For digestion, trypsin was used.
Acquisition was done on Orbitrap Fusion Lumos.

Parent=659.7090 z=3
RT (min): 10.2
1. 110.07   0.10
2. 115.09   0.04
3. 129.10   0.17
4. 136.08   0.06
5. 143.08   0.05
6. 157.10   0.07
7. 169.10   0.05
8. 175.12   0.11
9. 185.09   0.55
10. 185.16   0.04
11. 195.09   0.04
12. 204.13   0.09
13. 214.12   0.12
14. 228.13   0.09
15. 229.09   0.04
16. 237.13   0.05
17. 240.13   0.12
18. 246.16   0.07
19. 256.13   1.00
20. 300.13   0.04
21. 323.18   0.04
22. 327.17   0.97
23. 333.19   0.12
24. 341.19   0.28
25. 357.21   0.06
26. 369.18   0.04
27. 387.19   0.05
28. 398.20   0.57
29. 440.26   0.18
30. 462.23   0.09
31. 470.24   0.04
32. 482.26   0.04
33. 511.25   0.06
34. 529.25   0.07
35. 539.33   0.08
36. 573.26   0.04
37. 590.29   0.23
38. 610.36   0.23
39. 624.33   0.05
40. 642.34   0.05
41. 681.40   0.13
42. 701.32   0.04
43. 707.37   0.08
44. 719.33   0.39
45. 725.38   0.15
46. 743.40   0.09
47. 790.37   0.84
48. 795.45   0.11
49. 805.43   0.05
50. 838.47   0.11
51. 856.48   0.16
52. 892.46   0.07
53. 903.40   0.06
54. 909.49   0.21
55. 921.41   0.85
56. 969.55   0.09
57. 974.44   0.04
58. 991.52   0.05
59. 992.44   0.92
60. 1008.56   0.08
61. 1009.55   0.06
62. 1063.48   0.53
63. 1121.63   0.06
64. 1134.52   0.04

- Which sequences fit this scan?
  EKVGDITILVNNAAVVHGK (secure, 99%)

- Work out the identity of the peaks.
  110.07 → Imm-H
129.10 → y1-H2O
204.13 → y2
240.13 → b2-H2O
256.13 → b5-H2O++
300.13 → int NNA
341.19 → y3
357.21 → b3
440.26 → y4
511.25 → b5-H2O
539.33 → y5
610.36 → y6
624.33 → b6-H2O
642.34 → b6
681.40 → y7
725.38 → b7-H2O
743.40 → b7
795.45 → y8
838.47 → b8-H2O
856.48 → b8
892.46 → y9-NH3
909.49 → y9
969.55 → b9
991.52 → y10-NH3
1008.56 → y10
1121.63 → y11

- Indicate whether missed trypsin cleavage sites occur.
  Yes: after K2 (1 in all).

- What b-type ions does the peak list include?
  b3, b6, b7, b8 and b9.